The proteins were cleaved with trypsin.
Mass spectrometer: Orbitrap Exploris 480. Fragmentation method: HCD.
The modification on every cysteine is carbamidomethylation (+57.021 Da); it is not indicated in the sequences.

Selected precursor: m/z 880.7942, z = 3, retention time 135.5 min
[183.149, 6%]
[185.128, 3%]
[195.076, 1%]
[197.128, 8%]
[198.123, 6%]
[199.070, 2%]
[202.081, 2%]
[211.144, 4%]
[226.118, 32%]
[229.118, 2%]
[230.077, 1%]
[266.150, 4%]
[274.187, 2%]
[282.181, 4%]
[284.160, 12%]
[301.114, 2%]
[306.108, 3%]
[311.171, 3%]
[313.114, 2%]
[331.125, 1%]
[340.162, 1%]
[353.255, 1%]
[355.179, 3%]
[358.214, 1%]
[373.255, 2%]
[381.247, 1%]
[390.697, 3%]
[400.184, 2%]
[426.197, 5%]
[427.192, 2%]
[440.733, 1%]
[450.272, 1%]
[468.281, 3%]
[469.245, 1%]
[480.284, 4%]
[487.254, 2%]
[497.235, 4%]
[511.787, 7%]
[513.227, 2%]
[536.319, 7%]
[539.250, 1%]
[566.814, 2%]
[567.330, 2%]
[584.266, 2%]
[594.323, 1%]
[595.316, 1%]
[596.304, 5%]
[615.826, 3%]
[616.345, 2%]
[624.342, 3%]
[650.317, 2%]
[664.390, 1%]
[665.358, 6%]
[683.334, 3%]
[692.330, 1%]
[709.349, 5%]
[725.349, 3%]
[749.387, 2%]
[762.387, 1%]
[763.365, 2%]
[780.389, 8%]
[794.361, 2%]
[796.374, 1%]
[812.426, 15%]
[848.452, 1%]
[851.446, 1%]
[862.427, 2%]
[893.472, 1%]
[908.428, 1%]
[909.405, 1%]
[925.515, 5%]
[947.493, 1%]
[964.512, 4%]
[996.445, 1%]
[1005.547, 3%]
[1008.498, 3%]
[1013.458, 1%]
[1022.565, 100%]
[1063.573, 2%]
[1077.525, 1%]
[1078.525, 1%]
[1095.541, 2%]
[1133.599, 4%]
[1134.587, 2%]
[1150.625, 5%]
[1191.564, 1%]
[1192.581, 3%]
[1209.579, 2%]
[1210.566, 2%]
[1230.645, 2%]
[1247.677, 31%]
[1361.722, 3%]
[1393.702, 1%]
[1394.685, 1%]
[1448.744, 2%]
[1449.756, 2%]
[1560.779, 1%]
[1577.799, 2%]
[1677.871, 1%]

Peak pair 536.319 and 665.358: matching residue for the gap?
The spacing comes out at 129.039. That corresponds to glutamate (E), residue mass 129.043.

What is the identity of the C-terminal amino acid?
The residue is arginine (R).

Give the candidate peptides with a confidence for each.
* LAPVSPVNDAVESNPQPLFEYVVR [confident]

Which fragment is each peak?
274.187 = y2, 373.255 = y3, 536.319 = y4, 665.358 = y5, 812.426 = y6, 925.515 = y7, 1022.565 = y8, 511.787 = y8²⁺, 1150.625 = y9, 1247.677 = y10, 624.342 = y10²⁺, 1361.722 = y11, 1448.744 = y12, 1577.799 = y13, 185.128 = b2, 282.181 = b3, 381.247 = b4, 468.281 = b5, 893.472 = b9, 964.512 = b10, 1063.573 = b11, 1393.702 = b14, 1005.547 = y8-NH3, 1133.599 = y9-NH3, 566.814 = y9-H2O²⁺, 1230.645 = y10-NH3, 615.826 = y10-NH3²⁺, 1560.779 = y13-NH3, 780.389 = y13-H2O²⁺, 1078.525 = y19-NH3²⁺, 450.272 = b5-H2O, 353.255 = a4, 183.149 = int(PL-CO), 197.128 = int(PV), 198.123 = int(PQ-CO), 202.081 = int(SN), 211.144 = int(PL), 226.118 = int(PQ), 229.118 = int(VE), 230.077 = int(ND), 266.150 = int(PVS-H2O), 284.160 = int(PVS), 301.114 = int(NDA), 311.171 = int(PVN), 313.114 = int(ESN-H2O), 331.125 = int(ESN), 340.162 = int(NPQ), 358.214 = int(PLF), 400.184 = int(VNDA), 426.197 = int(PVND), 427.192 = int(SNPQ), 480.284 = int(PVSPV), 487.254 = int(PLFE), 497.235 = int(PVNDA), 539.250 = int(FEYV), 594.323 = int(PVSPVN), 596.304 = int(PVNDAV), 650.317 = int(PLFEY), 749.387 = int(PLFEYV), 1449.756 = y12+i

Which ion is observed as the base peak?
You are looking at y8 at m/z 1022.565, which corresponds to the last 8 residues (PLFEYVVR), charge 1+.

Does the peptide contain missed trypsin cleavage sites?
The peptide contains none.

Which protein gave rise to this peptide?
N-ethylmaleimide reductase, FMN-linked (nemA, Q1LFV6), residues 237 to 260.

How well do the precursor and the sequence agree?
A theoretical m/z of 880.7938 puts the error at +0.5 ppm.